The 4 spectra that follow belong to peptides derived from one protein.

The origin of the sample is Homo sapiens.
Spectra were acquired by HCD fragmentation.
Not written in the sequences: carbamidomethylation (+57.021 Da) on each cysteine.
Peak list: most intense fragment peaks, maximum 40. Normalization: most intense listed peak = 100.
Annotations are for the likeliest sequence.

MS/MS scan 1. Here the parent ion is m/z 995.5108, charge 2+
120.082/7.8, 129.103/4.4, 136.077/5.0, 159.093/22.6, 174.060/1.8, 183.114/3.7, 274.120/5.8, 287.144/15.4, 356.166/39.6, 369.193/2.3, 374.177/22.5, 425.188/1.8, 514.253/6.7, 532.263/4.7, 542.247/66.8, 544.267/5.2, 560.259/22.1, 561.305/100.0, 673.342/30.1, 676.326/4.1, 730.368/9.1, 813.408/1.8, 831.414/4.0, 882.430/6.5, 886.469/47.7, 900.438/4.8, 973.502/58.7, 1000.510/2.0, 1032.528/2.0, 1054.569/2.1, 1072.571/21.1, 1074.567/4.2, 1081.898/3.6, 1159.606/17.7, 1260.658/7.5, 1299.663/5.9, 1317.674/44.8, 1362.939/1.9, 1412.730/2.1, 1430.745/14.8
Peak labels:
  159.09 imm(W)
  174.06 b1
  274.12 SW internal
  287.14 b2
  356.17 b3-H2O
  374.18 b3
  532.26 a4
  542.25 b4-H2O
  560.26 b4
  561.31 y5
  673.34 b5
  676.33 y6
  730.37 b6
  813.41 b7-H2O
  831.41 b7
  886.47 y8
  900.44 b8-H2O
  973.50 y9
  1054.57 y10-H2O
  1072.57 y10
  1159.61 y11
  1260.66 y12
  1299.66 y13-H2O
  1317.67 y13
  1430.75 y14
Match: (ac)-MISWIGTSVSPLDPSTTR
Confidence: 90%
Other possibilities: -

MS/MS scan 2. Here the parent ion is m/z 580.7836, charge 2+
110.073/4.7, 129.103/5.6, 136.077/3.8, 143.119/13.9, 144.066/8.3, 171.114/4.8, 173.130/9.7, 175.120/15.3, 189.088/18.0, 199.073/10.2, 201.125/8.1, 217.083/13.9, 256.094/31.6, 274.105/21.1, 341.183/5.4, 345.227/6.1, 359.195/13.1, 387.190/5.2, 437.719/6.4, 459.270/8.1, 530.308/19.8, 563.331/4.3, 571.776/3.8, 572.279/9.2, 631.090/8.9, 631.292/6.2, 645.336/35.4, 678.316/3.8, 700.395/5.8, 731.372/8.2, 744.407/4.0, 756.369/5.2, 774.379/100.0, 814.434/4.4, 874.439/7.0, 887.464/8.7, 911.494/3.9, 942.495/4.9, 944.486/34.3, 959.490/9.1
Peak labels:
  143.12 GI-CO internal
  171.11 GI internal
  175.12 y1
  189.09 a2
  199.07 b2-H2O
  217.08 b2
  256.09 b3-H2O
  274.11 b3
  345.23 y3
  359.20 a4
  387.19 b4
  459.27 y4
  530.31 y5
  571.78 p-H2O^2
  645.34 y6
  756.37 y7-H2O
  774.38 y7
  887.46 y8
  944.49 y9
Match: DTGIEDANAVR
Confidence: 99%
Other possibilities: -

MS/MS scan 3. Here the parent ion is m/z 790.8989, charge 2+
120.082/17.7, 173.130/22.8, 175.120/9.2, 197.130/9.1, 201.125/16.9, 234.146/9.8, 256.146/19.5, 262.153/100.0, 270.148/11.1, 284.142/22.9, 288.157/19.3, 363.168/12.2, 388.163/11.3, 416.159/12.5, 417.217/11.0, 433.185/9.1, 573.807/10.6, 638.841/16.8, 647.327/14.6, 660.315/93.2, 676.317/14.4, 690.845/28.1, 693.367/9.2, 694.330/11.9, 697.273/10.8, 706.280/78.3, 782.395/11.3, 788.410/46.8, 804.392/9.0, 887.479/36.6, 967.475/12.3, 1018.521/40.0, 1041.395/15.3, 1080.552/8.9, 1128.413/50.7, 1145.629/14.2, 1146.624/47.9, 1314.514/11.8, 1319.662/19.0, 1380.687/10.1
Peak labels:
  120.08 imm(F)
  173.13 a2
  175.12 y1
  201.13 b2
  256.15 PW-CO internal
  262.15 y2
  270.15 b3-H2O
  284.14 PW internal
  288.16 b3
  363.17 SFQ internal
  417.22 b4-H2O
  647.33 y10^2
  660.32 y5
  676.32 b6-H2O
  690.85 y11^2
  694.33 b6
  782.40 p-NH3^2
  788.41 y6
  887.48 y7
  1018.52 y8
  1319.66 b11
  1380.69 y11
Match: SLSFQMVKPWDSR
Confidence: 99%
Other possibilities: -

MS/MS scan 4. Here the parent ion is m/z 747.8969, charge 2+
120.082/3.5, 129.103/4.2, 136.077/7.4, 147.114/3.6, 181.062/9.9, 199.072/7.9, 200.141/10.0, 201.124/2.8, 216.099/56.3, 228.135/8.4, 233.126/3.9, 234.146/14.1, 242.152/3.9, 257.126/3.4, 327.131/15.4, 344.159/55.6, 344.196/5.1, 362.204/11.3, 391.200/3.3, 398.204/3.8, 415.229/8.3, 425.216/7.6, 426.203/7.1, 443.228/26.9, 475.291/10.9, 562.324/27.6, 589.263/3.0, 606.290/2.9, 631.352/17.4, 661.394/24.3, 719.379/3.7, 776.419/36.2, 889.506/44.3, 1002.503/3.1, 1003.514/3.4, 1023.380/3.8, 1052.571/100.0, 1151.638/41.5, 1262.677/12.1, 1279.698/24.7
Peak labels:
  129.10 y1-H2O
  136.08 imm(Y)
  147.11 y1
  199.07 b2-NH3
  200.14 QV-CO internal
  201.12 SL internal
  216.10 b2
  228.14 QV internal
  234.15 y2
  242.15 LQ internal
  257.13 QQ internal
  327.13 b3-NH3
  344.16 b3
  344.20 y3-H2O
  362.20 y3
  391.20 QVY internal
  425.22 b4-H2O
  426.20 b4-NH3
  443.23 b4
  475.29 y4
  562.32 y5
  589.26 b5-NH3
  606.29 b5
  631.35 y11-H2O^2
  661.39 y6
  719.38 b6
  776.42 y7
  889.51 y8
  1002.50 b9-H2O
  1003.51 b9-H2O isotope
  1052.57 y9
  1151.64 y10
  1262.68 y11-NH3
  1279.70 y11
Match: SQQVYLN(deam)VSLQSK
Confidence: 99%
Other possibilities: -

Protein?
Sialic acid-binding Ig-like lectin 9 (SIGLEC9, Q9Y336).

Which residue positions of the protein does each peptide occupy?
MISWIGTSVSPLDPSTTR (177-194), SQQVYLNVSLQSK (328-340), DTGIEDANAVR (386-396), SLSFQMVKPWDSR (435-447).

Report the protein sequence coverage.
The sequence coverage is 55 of 463 residues, equal to 12%.